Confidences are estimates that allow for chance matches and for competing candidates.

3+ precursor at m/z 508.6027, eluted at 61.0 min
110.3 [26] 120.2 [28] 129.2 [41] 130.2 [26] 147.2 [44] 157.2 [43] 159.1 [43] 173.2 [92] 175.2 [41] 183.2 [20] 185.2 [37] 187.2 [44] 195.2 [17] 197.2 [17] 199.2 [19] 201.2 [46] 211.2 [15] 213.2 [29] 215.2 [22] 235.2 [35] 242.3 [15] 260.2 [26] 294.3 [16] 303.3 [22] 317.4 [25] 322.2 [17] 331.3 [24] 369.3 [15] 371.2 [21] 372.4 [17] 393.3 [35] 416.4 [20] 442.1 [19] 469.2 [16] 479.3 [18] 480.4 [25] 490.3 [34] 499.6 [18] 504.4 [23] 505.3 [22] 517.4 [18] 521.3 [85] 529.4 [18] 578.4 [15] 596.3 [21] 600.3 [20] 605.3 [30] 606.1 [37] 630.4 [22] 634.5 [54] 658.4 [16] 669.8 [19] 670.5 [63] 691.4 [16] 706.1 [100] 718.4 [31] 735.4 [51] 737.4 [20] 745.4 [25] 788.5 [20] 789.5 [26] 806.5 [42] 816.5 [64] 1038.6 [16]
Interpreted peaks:
mz,ion
175.2,y1
322.2,y2
393.3,y3
197.2,y3^2
521.3,y4
634.5,y5
735.4,y6
806.5,y7
235.2,b2
605.3,b6
303.3,b6^2
718.4,b7
789.5,b8
157.2,y1-18
788.5,y7-18
294.3,a3 or b6-18^2
120.2,F immonium
Peptide call: HPSGEPLATLQAFR
Confidence in the match: confident
Close rivals: n/a
Modified residues: none
Calculated monoisotopic mass: 1522.7892 Da
Mass error: -1.9 ppm
Bond coverage: 9 of 13
Neutral mass: 1522.786 Da
Stretches of unproven order: H1-P2, S3-P6

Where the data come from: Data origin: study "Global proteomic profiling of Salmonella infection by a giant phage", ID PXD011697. Sample organism: Salmonella phage SPN3US. The sample: material: cells; medium: M9CA medium with glucose. Protein digestion was performed with trypsin. Run on Orbitrap Fusion Lumos. Fragment masses are of low resolution, good to about 0.5 m/z.